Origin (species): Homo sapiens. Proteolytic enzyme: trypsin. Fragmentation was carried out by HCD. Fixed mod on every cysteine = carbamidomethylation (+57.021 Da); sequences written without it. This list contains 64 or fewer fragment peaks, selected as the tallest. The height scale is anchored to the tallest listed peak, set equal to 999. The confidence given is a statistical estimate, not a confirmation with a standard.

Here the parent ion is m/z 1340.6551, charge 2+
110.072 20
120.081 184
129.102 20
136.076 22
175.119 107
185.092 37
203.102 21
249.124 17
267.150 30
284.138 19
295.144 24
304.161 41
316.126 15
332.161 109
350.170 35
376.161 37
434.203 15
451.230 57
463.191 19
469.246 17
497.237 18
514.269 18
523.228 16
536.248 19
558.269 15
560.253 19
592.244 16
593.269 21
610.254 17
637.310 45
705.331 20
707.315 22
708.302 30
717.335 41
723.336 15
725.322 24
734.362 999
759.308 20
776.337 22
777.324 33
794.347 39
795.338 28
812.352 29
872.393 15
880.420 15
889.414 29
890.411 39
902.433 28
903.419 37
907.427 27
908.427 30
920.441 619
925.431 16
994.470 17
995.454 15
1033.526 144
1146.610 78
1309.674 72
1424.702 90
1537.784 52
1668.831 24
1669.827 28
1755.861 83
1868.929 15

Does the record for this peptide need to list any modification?
No modifications to list.

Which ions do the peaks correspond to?
175.119 y1; 304.161 y2; 451.230 y3; 637.310 y4; 734.362 y5; 920.441 y6; 1033.526 y7; 1146.610 y8; 1309.674 y9; 1424.702 y10; 1537.784 y11; 1668.831 y12; 1755.861 y13; 1868.929 y14; 203.102 b2; 350.170 b3; 497.237 b4; 725.322 b7; 812.352 b8; 434.203 y3-NH3; 717.335 y5-NH3; 902.433 y6-H2O; 903.419 y6-NH3; 185.092 b2-H2O; 332.161 b3-H2O; 536.248 b5-H2O; 593.269 b6-H2O; 707.315 b7-H2O; 708.302 b7-NH3; 794.347 b8-H2O; 795.338 b8-NH3; 907.427 b9-H2O; 994.470 b10-H2O; 995.454 b10-NH3; 469.246 a4; 249.124 int TF; 267.150 int FF-CO; 284.138 int WP; 295.144 int FF; 316.126 int GGNS; 376.161 int FGGN; 560.253 int PWFE; 120.081 F immonium; 136.076 Y immonium; 908.427 b9-H2O+i; 1669.827 y12+i

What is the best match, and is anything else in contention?
TTFFGGNSISMIDYLIWPWFER
Chance of being right: 0.99